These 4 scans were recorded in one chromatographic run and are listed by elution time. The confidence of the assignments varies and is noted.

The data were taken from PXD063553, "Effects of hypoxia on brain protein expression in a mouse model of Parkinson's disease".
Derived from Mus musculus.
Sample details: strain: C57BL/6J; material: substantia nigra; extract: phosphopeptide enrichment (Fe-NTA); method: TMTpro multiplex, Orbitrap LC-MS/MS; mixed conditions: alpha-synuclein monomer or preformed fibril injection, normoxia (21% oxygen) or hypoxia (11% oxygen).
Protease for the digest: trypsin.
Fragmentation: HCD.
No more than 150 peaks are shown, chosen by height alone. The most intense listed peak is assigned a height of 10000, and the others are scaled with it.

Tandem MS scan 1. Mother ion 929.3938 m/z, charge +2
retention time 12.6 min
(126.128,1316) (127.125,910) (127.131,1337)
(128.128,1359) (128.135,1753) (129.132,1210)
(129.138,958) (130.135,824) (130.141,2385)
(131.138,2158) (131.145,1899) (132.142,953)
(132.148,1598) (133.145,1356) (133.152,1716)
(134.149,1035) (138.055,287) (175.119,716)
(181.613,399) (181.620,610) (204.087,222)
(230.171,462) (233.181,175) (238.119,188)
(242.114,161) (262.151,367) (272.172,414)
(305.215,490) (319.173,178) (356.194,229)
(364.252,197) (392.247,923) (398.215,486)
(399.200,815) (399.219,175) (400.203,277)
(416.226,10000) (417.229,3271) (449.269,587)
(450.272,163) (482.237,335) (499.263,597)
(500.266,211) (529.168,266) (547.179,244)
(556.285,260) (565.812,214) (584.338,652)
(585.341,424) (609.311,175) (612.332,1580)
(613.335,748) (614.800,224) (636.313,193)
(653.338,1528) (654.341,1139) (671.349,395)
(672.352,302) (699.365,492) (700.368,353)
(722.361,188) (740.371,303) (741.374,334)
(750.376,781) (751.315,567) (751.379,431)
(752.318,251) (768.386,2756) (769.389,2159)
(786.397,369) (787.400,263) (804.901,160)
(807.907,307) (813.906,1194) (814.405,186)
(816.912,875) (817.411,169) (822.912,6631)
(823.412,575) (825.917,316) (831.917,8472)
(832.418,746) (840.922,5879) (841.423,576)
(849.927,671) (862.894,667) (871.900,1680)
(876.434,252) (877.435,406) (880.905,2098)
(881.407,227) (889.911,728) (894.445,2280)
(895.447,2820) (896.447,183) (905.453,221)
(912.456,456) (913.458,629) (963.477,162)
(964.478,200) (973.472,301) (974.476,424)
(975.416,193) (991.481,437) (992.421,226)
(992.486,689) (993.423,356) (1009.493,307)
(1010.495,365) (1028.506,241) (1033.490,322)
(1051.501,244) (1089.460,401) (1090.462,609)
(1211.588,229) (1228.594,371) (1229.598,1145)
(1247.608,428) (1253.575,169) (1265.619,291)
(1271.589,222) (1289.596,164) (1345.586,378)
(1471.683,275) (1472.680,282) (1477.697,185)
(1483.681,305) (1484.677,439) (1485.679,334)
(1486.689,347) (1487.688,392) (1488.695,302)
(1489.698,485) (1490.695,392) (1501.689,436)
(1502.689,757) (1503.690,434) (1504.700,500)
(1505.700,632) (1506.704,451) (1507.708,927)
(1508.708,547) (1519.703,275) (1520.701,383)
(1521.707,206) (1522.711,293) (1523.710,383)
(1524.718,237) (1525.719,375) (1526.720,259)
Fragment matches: reporter ion (126.128); reporter ion (127.125); reporter ion (127.131); reporter ion (128.128); reporter ion (128.135); reporter ion (129.132); reporter ion (129.138); reporter ion (130.135); reporter ion (130.141); reporter ion (131.138); reporter ion (131.145); reporter ion (132.142); reporter ion (132.148); reporter ion (133.145); reporter ion (133.152); reporter ion (134.149); y1 (175.119); PGS internal (242.114); y2 (262.151); intact tag (305.215); y3 (319.173); a1 (364.252); b1 (392.247); y4-H2O (398.215); y4-NH3 (399.200); y4-H2O isotope (399.219); y4-NH3 isotope (400.203); y4 (416.226); y4 isotope (417.229); b2 (449.269); b2 isotope (450.272); y5-H3PO4 (499.263); y5-H3PO4 isotope (500.266); y6-H3PO4 (556.285); a3 (584.338); a3 isotope (585.341); b3 (612.332); b3 isotope (613.335); y7-H3PO4 (653.338); y7-H3PO4 isotope (654.341); b4 (699.365); b4 isotope (700.368); y8-H3PO4 (740.371); y7 (751.315); y7 isotope (752.318); b5-H3PO4 (768.386); b5-H3PO4 isotope (769.389); y10-H3PO4 (894.445); y10 (992.421); b8-H3PO4 (1009.493); b8-H3PO4 isotope (1010.495); b8-H2O (1089.460)
First choice: (tmtpro)-SGYSS(ph)PGSPGT(ph)PGSR
Reliability: near certain, 98%
Chemical formula: C65[13C]7H115N19[15N]2O32P2 | Precursor mass error: +3.4 ppm | Precursor neutral mass: 1856.773 Da

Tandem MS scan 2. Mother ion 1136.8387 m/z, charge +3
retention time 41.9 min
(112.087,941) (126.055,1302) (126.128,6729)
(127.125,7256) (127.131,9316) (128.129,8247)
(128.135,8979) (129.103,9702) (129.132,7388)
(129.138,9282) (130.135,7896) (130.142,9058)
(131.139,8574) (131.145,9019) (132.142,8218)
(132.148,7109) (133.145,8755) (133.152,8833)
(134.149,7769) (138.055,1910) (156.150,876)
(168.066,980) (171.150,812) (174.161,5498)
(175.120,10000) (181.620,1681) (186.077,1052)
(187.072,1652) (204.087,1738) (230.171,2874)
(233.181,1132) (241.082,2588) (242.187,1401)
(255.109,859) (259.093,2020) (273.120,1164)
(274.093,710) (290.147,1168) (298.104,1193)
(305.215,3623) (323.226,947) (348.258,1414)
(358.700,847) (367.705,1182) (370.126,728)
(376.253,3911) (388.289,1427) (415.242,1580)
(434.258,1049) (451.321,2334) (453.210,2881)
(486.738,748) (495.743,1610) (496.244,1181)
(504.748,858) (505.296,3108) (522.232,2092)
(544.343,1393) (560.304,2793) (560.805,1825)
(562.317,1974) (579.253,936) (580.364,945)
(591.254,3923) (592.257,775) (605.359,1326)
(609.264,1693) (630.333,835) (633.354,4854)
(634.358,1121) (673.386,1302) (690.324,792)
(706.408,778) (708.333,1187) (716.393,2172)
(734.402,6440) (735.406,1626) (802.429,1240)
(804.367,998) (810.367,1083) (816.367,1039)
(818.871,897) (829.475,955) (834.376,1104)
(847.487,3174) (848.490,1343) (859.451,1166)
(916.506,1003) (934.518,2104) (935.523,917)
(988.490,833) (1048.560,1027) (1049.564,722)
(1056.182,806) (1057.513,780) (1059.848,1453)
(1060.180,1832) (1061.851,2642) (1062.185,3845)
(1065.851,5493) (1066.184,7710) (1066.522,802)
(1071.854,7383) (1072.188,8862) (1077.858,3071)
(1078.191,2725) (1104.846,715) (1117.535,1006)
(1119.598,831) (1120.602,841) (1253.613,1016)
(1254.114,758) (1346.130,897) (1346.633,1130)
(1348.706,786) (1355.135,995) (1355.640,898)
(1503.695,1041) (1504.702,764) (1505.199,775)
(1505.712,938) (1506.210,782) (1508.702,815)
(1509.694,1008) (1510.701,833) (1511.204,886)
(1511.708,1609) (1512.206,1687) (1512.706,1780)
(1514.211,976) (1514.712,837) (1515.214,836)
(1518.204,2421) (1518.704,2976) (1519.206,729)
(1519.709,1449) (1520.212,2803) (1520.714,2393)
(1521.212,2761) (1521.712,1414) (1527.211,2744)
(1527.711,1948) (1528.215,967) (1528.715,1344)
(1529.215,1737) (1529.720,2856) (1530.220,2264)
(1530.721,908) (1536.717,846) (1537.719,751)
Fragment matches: immonium R-NH3 (112.087); reporter ion (126.128); reporter ion (127.125); reporter ion (127.131); reporter ion (128.129); reporter ion (128.135); reporter ion (129.132); reporter ion (129.138); reporter ion (130.135); reporter ion (130.142); reporter ion (131.139); reporter ion (131.145); reporter ion (132.142); reporter ion (132.148); reporter ion (133.145); reporter ion (133.152); reporter ion (134.149); y1 (175.120); y2-NH3 (273.120); y2 (290.147); intact tag (305.215); a1 (348.258); b1 (376.253); y3 (453.210); y9-H3PO4++ (504.748); b2 (505.296); y4-H3PO4 (522.232); b3 (562.317); a4 (605.359); y5-H3PO4 (609.264); b4 (633.354); b4 isotope (634.358); y13-H3PO4++ (690.324); a5 (706.408); y6-H3PO4 (708.333); b5-H2O (716.393); b5 (734.402); b5 isotope (735.406); b6-H2O (829.475); b6 (847.487); b6 isotope (848.490); b7-H2O (916.506); b7 (934.518); b7 isotope (935.523); b8 (1048.560); b8 isotope (1049.564); b9 (1119.598); b9 isotope (1120.602); b12 (1348.706)
First choice: (tmtpro)-AEGATLSNATGAVESTS(ph)QAGDRGSVSS(ph)YDR
Reliability: toss-up, 50%
Other possibilities: (tmtpro)-AEGATLSNATGAVES(ph)TSQAGDRGSVSS(ph)YDR [long shot, 30%]; (tmtpro)-AEGATLSNATGAVEST(ph)SQAGDRGSVSS(ph)YDR [long shot, 10%]
Precursor neutral mass: 3407.494 Da

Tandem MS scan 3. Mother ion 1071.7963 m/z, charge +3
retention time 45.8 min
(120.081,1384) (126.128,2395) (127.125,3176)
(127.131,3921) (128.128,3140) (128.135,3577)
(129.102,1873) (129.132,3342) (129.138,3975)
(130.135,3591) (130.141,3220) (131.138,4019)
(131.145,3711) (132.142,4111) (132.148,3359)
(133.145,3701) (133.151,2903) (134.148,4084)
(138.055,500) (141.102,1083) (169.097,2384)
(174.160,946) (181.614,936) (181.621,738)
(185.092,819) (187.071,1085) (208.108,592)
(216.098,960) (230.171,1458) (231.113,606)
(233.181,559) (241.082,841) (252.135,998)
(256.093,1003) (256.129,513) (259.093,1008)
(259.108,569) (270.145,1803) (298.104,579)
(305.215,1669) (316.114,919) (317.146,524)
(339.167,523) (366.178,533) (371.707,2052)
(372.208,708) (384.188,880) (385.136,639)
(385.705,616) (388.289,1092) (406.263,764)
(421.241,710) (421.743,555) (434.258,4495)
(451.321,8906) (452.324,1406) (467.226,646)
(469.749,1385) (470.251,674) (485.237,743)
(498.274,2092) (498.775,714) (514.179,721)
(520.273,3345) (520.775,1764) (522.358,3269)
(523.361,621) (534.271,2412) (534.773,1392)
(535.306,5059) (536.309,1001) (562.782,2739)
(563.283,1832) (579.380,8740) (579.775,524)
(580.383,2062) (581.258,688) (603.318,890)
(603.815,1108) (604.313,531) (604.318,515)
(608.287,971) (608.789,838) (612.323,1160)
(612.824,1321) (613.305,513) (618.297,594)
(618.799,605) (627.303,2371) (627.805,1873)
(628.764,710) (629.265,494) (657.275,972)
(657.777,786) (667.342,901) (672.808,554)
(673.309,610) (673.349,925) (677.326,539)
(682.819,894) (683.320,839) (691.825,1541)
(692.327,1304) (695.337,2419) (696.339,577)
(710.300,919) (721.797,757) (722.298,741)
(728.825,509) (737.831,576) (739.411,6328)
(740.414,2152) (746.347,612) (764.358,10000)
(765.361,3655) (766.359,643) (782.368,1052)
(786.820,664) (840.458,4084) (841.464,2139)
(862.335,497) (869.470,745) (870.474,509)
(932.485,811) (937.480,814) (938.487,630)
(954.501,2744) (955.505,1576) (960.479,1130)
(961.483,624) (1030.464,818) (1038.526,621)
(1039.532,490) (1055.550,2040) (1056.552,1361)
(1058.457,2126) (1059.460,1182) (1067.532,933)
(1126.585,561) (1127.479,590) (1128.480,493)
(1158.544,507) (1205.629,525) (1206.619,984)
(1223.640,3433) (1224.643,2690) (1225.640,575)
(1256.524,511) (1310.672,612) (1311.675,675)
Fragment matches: immonium F (120.081); reporter ion (126.128); reporter ion (127.125); reporter ion (127.131); reporter ion (128.128); reporter ion (128.135); reporter ion (129.132); reporter ion (129.138); reporter ion (130.135); reporter ion (130.141); reporter ion (131.138); reporter ion (131.145); reporter ion (132.142); reporter ion (132.148); reporter ion (133.145); reporter ion (133.151); reporter ion (134.148); PA-CO internal (141.102); PA internal (169.097); SP internal (185.092); EG internal (187.071); TN internal (216.098); EE-H2O internal (241.082); PAT-H2O internal (252.135); SPA internal (256.129); EE internal (259.093); PAT internal (270.145); EGE-H2O internal (298.104); intact tag (305.215); EGE internal (316.114); TNT internal (317.146); PATN internal (384.188); a1 (406.263); b1 (434.258); y1 (451.321); y1 isotope (452.324); PATNT internal (485.237); y2 (522.358); y2 isotope (523.361); b2 (535.306); b2 isotope (536.309); y3 (579.380); y3 isotope (580.383); y9-H2O++ (603.318); y9-NH3++ (603.815); y9-NH3++ isotope (604.313); y9-NH3++ isotope (604.318); y9++ (612.323); y9++ isotope (612.824); a3 (667.342); b3-H2O (677.326); b3 (695.337); b3 isotope (696.339); y4 (739.411); y4 isotope (740.414); b4-H3PO4 (764.358); b4-H3PO4 isotope (765.361); b4-H3PO4 2nd isotope (766.359); y5 (840.458); y5 isotope (841.464); b4 (862.335); y6-NH3 (937.480); y6-NH3 isotope (938.487); y6 (954.501); y6 isotope (955.505); b6-H3PO4 (960.479); b6-H3PO4 isotope (961.483); a6 (1030.464); y7-NH3 (1038.526); y7-NH3 isotope (1039.532); y7 (1055.550); y7 isotope (1056.552); b6 (1058.457); b6 isotope (1059.460); y8 (1126.585); b7-H3PO4 (1127.479); b7-H3PO4 isotope (1128.480); y9-H2O (1205.629); y9-NH3 (1206.619); y9 (1223.640); y9 isotope (1224.643); y9 2nd isotope (1225.640); b8-H3PO4 (1256.524); y10 (1310.672); y10 isotope (1311.675)
First choice: (tmtpro)-ETC(cam)S(ph)PVS(ph)EGEEFSSPATNTC(cam)GAK(tmtpro)
Reliability: near certain, 99%
Chemical formula: C114[13C]14H205N29[15N]4O54P2S2 | Precursor mass error: +2.9 ppm | Precursor neutral mass: 3212.367 Da

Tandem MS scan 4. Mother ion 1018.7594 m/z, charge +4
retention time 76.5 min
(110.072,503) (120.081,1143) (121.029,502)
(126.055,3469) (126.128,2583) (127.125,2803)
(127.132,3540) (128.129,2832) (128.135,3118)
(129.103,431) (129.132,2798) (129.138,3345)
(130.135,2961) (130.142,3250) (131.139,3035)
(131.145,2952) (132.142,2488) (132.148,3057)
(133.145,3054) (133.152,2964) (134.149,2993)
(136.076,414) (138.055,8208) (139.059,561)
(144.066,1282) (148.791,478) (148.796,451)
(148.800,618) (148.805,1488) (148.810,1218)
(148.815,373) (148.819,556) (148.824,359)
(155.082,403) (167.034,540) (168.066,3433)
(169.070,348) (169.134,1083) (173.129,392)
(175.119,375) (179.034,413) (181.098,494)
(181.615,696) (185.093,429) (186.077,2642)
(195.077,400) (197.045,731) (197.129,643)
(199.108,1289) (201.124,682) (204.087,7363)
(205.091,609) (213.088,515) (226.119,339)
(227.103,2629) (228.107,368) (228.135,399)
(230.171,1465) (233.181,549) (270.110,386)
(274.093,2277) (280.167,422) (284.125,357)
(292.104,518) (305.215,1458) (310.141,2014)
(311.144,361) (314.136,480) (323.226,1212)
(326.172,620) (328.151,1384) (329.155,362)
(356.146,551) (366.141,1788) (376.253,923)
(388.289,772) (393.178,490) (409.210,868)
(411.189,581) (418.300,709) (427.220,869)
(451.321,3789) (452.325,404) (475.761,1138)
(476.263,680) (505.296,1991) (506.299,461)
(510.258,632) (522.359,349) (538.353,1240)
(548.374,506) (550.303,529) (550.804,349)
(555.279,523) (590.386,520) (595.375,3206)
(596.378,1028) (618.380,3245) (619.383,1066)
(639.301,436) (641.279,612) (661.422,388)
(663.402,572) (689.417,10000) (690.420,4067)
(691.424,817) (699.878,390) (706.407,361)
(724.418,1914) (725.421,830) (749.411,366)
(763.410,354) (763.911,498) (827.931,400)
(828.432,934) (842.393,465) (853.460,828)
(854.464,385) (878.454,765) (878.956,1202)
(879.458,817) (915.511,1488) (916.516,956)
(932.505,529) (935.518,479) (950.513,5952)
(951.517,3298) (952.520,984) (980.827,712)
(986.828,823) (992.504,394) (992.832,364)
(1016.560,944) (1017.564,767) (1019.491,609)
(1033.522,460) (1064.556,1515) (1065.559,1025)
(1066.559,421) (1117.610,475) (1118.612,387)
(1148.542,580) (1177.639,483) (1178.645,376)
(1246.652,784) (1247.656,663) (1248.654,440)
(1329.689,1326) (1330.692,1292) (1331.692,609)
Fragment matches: reporter ion (126.128); reporter ion (127.125); reporter ion (127.132); reporter ion (128.129); reporter ion (128.135); reporter ion (129.132); reporter ion (129.138); reporter ion (130.135); reporter ion (130.142); reporter ion (131.139); reporter ion (131.145); reporter ion (132.142); reporter ion (132.148); reporter ion (133.145); reporter ion (133.152); reporter ion (134.149); intact tag (305.215); PET-H2O internal (310.141); PET-H2O internal isotope (311.144); PVE internal (326.172); PET internal (328.151); PET internal isotope (329.155); PEE internal (356.146); b1 (376.253); PVET internal (427.220); y1 (451.321); y1 isotope (452.325); y6++ (475.761); y6++ isotope (476.263); b2 (505.296); b2 isotope (506.299); y2 (538.353); PETVQ internal (555.279); a3 (590.386); y3 (595.375); y3 isotope (596.378); b3 (618.380); b3 isotope (619.383); a4 (661.422); b4 (689.417); b4 isotope (690.420); b4 2nd isotope (691.424); y4-H2O (706.407); y4 (724.418); y4 isotope (725.421); y5 (853.460); y5 isotope (854.464); b6 (915.511); b6 isotope (916.516); y6-H2O (932.505); y6 (950.513); y6 isotope (951.517); y6 2nd isotope (952.520); b7 (1016.560); b7 isotope (1017.564); y7 (1064.556); y7 isotope (1065.559); y7 2nd isotope (1066.559); b8 (1117.610); b8 isotope (1118.612); y8 (1177.639); y8 isotope (1178.645); b9 (1246.652); b9 isotope (1247.656); b9 2nd isotope (1248.654); b10-H3PO4 (1329.689); b10-H3PO4 isotope (1330.692); b10-H3PO4 2nd isotope (1331.692)
First choice: (tmtpro)-AELAPETTET(ph)PVETPETVQATDLSLNPEEGSK(tmtpro)
Reliability: very likely, 95%
Chemical formula: C159[13C]14H282N37[15N]4O68P | Precursor mass error: +3.1 ppm | Precursor neutral mass: 4071.008 Da